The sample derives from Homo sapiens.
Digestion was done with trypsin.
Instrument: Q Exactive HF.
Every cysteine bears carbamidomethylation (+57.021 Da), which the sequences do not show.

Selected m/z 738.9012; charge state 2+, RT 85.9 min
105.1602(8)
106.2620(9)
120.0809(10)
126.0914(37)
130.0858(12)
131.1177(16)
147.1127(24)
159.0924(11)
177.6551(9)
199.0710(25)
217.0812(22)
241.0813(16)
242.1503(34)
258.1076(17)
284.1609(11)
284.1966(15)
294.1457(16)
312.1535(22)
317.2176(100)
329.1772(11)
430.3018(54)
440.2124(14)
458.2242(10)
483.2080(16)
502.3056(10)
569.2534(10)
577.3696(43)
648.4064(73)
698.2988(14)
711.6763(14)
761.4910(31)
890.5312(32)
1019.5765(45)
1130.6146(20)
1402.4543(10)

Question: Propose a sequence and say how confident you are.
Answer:
1. ESLQEEIAFLK[Acetyl]K (0.99)

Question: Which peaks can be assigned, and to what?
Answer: 120.0809 imm(F) | 126.0914 imm(K(ac)-NH3) | 130.0858 y1-NH3 | 147.1127 y1 | 199.0710 b2-H2O | 217.0812 b2 | 242.1503 internal-LQ | 258.1076 internal-QE | 284.1966 internal-LK[Acetyl] | 312.1535 b3-H2O | 317.2176 y2 | 430.3018 y3 | 440.2124 b4-H2O | 458.2242 b4 | 569.2534 b5-H2O | 577.3696 y4 | 648.4064 y5 | 698.2988 b6-H2O | 761.4910 y6 | 890.5312 y7 | 1019.5765 y8 | 1130.6146 y9-NH3

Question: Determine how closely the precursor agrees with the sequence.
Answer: Theory gives m/z 738.9009; the error is then +0.5 ppm.

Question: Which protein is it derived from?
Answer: Vimentin (VIM, P08670), residues 225 to 236.

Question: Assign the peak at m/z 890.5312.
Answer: Ion y7 is the peak at m/z 890.5312: the last 7 residues (EIAFLKK), charge 1+.

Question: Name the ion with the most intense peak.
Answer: The annotation at m/z 317.2176 is y2, which stands for the last 2 residues (KK), charge 1+.